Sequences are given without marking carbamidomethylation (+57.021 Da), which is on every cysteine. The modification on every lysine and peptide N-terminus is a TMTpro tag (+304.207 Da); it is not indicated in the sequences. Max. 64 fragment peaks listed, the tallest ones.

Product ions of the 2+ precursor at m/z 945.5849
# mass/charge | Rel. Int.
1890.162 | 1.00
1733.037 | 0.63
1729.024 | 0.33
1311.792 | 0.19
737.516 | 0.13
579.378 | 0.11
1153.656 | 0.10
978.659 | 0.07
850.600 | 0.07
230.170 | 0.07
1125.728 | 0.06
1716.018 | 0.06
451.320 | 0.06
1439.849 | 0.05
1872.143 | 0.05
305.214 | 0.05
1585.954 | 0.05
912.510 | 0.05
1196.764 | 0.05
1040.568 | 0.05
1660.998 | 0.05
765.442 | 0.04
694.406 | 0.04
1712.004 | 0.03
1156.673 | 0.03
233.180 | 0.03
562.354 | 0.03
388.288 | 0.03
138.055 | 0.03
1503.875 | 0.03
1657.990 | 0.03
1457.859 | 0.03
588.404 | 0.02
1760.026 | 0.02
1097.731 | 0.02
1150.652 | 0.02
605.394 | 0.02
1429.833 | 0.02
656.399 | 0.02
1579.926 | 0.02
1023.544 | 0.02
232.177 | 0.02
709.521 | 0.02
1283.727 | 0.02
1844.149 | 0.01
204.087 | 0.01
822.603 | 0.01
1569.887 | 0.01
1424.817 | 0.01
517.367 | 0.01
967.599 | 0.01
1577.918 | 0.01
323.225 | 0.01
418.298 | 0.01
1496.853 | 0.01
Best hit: KIQFADQK 99%
Elemental formula: C68[13C]21H147N15[15N]6O22 | Calculated monoisotopic mass: 1889.1556 Da | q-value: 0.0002 | Organism: Rattus norvegicus
Assigned peaks: 305.214 is tag ion; 451.320 is y1; 562.354 is y2-NH3; 579.378 is y2; 656.399 is b6^2; 694.406 is y3; 709.521 is a1; 737.516 is b1; 765.442 is y4; 822.603 is a2; 850.600 is b2; 912.510 is y5; 978.659 is b3; 1023.544 is y6-NH3; 1040.568 is y6; 1097.731 is a4; 1125.728 is b4; 1153.656 is y7; 1196.764 is b5; 1311.792 is b6; 1439.849 is b7; 1890.162 is parent

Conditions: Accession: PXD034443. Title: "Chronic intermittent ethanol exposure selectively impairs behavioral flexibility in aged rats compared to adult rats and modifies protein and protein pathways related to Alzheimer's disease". organism=Rattus norvegicus. Recorded for this sample: material: hippocampus; time: young adult (8 weeks old at start); tmt mix: ethanol gavage and water gavage rats; fraction: 16. Protein digestion was performed with trypsin. Spectra from Q Exactive HF.